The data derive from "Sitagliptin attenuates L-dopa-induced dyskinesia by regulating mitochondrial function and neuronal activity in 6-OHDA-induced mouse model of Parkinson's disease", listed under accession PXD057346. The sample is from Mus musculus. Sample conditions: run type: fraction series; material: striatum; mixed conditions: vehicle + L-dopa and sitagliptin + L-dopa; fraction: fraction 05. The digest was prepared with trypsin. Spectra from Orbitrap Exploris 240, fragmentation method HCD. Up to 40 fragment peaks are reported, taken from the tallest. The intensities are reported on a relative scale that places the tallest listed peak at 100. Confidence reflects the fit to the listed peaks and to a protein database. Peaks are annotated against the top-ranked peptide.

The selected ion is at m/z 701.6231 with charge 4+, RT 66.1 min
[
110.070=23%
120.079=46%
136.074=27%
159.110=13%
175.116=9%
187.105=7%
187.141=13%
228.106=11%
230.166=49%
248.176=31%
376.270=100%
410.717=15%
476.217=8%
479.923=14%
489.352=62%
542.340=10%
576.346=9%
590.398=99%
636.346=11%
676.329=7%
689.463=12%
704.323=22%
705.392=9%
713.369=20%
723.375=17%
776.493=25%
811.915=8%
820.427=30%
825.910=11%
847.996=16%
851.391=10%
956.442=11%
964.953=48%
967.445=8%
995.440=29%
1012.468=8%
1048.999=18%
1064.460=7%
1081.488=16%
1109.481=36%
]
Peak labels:
* 376.270 = y1
* 489.352 = y2
* 590.398 = y3
* 689.463 = y4
* 776.493 = y5
* 847.996 = y11 2+
* 476.217 = b4
* 704.323 = b6
* 851.391 = b7
* 995.440 = b9
* 1109.481 = b10
* 825.910 = b13 2+
* 964.953 = b15 2+
* 956.442 = b15-NH3 2+
* 1048.999 = b17-H2O 2+
* 676.329 = a6
* 967.445 = a9
* 1081.488 = a10
* 159.110 = int(VS-CO)
* 187.105 = int(VS)
* 542.340 = int(PSK[TMT6plex])
* 636.346 = int(K[TMT6plex]YD)
* 723.375 = int(SK[TMT6plex]YD)
* 820.427 = int(PSK[TMT6plex]YD)
* 120.079 = imm. F
* 136.074 = imm. Y
* 230.166 = cleaved tag
Putative peptide: FGDRVEFSGNPSK[TMT6plex]YDVSVTLK[TMT6plex]
Estimated probability: 99%
Modified residues: a TMT 6/10/11-plex tag on K13 and a TMT 6/10/11-plex tag on K21
Elemental formula: C121[13C]8H201N29[15N]2O38
Error: -11.6 ppm
Cleavages seen: 12 of 20
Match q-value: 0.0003
Protein match: Sodium channel regulatory subunit beta-2 (Scn2b, Q56A07)
Order taken from the database: F1-R4, V5-E6, S8-G9, P11-K13, Y14-D15